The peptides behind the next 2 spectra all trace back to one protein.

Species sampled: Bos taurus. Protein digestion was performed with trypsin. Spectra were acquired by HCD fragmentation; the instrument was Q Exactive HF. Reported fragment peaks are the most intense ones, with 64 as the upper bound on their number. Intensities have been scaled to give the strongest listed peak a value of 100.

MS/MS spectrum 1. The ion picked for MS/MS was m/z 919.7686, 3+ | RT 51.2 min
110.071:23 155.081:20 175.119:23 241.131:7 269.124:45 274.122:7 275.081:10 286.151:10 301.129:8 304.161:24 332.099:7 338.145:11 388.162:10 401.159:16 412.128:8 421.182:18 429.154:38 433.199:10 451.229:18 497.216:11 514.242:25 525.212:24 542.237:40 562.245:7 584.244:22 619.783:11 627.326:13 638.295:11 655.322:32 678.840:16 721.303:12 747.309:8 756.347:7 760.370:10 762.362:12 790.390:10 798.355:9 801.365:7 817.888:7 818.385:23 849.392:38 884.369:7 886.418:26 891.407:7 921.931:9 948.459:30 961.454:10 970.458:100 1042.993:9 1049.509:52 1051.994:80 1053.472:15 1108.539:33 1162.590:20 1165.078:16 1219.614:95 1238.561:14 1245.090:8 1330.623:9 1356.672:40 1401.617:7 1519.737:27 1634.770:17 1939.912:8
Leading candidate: PGNC(+57.02)LIYPAHDYHGLTVSTVEEER (99%)
Fragment matches: imm. H (110.071) | b2 (155.081) | y1 (175.119) | a3 (241.131) | b3 (269.124) | int(C(+57.02)L) (274.122) | int(NC(+57.02)) (275.081) | y2-H2O (286.151) | int(YH) (301.129) | y2 (304.161) | int(GNC(+57.02)) (332.099) | int(NC(+57.02)L) (388.162) | a4 (401.159) | b4-NH3 (412.128) | int(PAHD) (421.182) | b4 (429.154) | y3 (433.199) | a5 (514.242) | b5-NH3 (525.212) | b5 (542.237) | y4 (562.245) | int(PAHDY) (584.244) | b11++ (619.783) | a6 (627.326) | b6-NH3 (638.295) | b6 (655.322) | y12++ (678.840) | int(PAHDYH) (721.303) | y13++ (760.370) | y6 (762.362) | a7 (790.390) | b14++ (798.355) | b7-NH3 (801.365) | y14++ (817.888) | b7 (818.385) | y7 (849.392) | y15++ (886.418) | y16++ (921.931) | y8 (948.459) | y17-H2O++ (961.454) | y17++ (970.458) | y18-H2O++ (1042.993) | y9 (1049.509) | y18++ (1051.994) | y19++ (1108.539) | y10 (1162.590) | y20++ (1165.078) | y11 (1219.614) | b11 (1238.561) | y21++ (1245.090) | y23++ (1330.623) | y12 (1356.672) | b12 (1401.617) | y13 (1519.737) | y14 (1634.770) | y17 (1939.912)

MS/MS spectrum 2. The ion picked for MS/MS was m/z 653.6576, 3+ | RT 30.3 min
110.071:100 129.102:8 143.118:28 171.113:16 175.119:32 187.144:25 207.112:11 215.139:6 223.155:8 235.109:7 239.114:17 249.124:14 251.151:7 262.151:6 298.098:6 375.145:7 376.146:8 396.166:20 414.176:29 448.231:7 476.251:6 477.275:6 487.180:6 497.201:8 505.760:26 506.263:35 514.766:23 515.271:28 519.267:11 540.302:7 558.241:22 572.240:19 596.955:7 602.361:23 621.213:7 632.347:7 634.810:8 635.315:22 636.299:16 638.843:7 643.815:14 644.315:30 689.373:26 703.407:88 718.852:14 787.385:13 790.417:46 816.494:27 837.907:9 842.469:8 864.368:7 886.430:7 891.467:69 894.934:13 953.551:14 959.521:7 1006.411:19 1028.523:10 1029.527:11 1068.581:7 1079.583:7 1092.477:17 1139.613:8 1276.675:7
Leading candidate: AVNTHC(+57.02)HADHITGSGLLR (99%)
Fragment matches: imm. H (110.071) | a2 (143.118) | b2 (171.113) | y1 (175.119) | int(IT-CO) (187.144) | int(IT) (215.139) | int(HI-CO) (223.155) | int(TH) (239.114) | int(HI) (251.151) | int(HC(+57.02)) (298.098) | y9++ (477.275) | b10++ (572.240) | y16+++ (596.955) | y6 (602.361) | y12++ (638.843) | y7 (703.407) | y13++ (718.852) | y14++ (787.385) | y8 (816.494) | y15++ (837.907) | y16++ (894.934) | y9 (953.551) | b9 (1006.411) | y10 (1068.581) | y11 (1139.613) | y12 (1276.675)

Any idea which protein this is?
Persulfide dioxygenase ETHE1, mitochondrial (ETHE1, Q3T094).

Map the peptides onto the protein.
AVNTHCHADHITGSGLLR (75-92), PGNCLIYPAHDYHGLTVSTVEEER (186-209).

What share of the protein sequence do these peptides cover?
Sequence coverage: 42/254 residues, 17%.